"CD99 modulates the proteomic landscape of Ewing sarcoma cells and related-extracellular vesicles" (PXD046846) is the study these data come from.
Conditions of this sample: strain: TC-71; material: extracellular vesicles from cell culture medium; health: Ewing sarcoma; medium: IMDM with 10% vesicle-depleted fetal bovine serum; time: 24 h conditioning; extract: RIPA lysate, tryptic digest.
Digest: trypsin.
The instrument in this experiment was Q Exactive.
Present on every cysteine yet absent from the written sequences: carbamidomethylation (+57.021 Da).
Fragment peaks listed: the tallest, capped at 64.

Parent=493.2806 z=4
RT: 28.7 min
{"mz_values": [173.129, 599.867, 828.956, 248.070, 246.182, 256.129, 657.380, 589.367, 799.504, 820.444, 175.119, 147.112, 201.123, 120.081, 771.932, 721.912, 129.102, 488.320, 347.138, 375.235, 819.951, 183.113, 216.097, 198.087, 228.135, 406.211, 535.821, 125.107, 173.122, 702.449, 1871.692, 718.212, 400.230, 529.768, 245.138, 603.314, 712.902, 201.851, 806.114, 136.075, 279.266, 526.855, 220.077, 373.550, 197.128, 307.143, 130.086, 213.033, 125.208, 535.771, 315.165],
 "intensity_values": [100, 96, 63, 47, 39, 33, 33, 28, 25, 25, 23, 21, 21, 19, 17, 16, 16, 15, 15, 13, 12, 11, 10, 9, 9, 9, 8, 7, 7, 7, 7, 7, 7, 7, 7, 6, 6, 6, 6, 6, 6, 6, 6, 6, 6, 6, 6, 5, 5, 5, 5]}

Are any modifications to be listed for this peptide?
Yes, this peptide has deamidation on N7.

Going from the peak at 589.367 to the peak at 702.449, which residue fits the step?
The spacing comes out at 113.082. That corresponds to leucine or isoleucine (L/I), residue mass 113.084.

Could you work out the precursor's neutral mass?
(m/z − 1.00728) × 4 = 1969.093 Da.

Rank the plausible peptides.
LSINTQN(deam)KRDPLTITVR (confidence 98%)

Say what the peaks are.
a2 173.129
y10++ 599.867
y14++ 828.956
y11++ 657.380
y5 589.367
y7 799.504
y14-NH3++ 820.444
y1 175.119
b2 201.123
y13++ 771.932
y4 488.320
y3 375.235
y14-H2O++ 819.951
b2-H2O 183.113
internal NT 216.097
internal NT-H2O 198.087
internal IN 228.135
y9++ 535.821
y6 702.449
internal N(deam)KR 400.230
y12-NH3++ 712.902
internal SIN 315.165